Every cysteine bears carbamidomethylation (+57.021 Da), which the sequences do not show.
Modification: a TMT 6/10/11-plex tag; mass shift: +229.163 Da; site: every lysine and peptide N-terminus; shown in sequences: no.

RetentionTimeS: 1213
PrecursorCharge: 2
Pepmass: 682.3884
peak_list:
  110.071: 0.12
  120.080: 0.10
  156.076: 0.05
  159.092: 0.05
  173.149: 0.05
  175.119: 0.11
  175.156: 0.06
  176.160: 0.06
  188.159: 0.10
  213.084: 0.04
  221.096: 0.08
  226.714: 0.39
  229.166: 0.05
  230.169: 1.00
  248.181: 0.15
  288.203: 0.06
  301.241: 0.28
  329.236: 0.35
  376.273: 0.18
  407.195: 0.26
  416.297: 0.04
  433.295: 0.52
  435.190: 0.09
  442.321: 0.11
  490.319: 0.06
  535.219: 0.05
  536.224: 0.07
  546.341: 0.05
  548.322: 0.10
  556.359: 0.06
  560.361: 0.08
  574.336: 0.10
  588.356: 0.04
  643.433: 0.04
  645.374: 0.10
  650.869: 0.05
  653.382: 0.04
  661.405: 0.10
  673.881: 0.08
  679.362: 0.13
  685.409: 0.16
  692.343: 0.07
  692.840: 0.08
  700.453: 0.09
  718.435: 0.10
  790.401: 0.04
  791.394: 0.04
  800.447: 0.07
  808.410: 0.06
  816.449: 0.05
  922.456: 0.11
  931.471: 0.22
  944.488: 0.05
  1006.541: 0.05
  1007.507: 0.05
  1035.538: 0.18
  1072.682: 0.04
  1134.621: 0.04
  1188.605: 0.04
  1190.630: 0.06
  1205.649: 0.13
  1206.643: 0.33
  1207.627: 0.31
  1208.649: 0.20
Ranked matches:
- VLNEMN(+0.98)GK | highly likely, 90%
PTMs: deamidation on N6
Precursor error: +2.9 ppm
Share of listed intensity explained: 46%
Backbone bonds with an ion: 7 of 7
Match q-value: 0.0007
Measured neutral mass: 1362.762 Da
Residues whose order the peaks leave open: none
Identified fragments:
| m/z | ion |
|---|---|
| 230.169 | cleaved tag |
| 301.241 | a1 |
| 329.236 | b1 |
| 376.273 | y1 |
| 433.295 | y2 |
| 442.321 | b2 |
| 548.322 | y3 |
| 556.359 | b3 |
| 673.881 | precursor-NH3++ |
| 679.362 | y4 |
| 685.409 | b4 |
| 790.401 | y5-H2O |
| 791.394 | y5-NH3 |
| 808.410 | y5 |
| 816.449 | b5 |
| 922.456 | y6 |
| 931.471 | b6 |
| 1035.538 | y7 |

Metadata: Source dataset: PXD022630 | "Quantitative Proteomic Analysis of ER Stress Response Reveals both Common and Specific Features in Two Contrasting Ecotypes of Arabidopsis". The sample under study is from Arabidopsis thaliana. Conditions of this sample: material: whole seedlings. The proteins had been digested by trypsin. Instrument: Q Exactive (fragmentation by HCD).